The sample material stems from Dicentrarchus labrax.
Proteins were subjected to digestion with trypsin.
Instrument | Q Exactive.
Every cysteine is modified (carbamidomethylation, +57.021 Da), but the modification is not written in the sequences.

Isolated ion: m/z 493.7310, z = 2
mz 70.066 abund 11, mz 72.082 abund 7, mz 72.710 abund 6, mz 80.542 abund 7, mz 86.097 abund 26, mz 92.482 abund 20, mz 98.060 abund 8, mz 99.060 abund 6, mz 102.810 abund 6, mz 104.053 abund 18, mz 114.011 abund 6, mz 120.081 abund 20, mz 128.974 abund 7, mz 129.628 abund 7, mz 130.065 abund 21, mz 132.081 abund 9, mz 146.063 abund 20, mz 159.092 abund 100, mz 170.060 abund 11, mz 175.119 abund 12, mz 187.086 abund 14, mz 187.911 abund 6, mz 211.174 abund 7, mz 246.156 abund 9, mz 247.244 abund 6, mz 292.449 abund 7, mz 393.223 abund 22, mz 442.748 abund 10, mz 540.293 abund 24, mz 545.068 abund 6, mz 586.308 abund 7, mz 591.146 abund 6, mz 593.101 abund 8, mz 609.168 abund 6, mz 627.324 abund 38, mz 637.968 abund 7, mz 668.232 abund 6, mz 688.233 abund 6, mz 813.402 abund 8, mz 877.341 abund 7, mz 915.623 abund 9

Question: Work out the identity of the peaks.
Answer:
- 175.12: y1
- 246.16: y2
- 393.22: y3
- 540.29: y4
- 627.32: y5
- 813.40: y6
- 146.06: a1
- 104.05: Imm-M
- 120.08: Imm-F
- 159.09: Imm-W

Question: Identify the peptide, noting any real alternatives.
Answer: {"[+42.0106]-MWSFFAR": "confident"}

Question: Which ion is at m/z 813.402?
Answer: m/z 813.402 = y6; the last 6 residues (WSFFAR), charge 1+.

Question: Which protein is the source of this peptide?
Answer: N-terminal kinase-like protein (scyl1, A0A8C4EEH8), residues 1 to 7.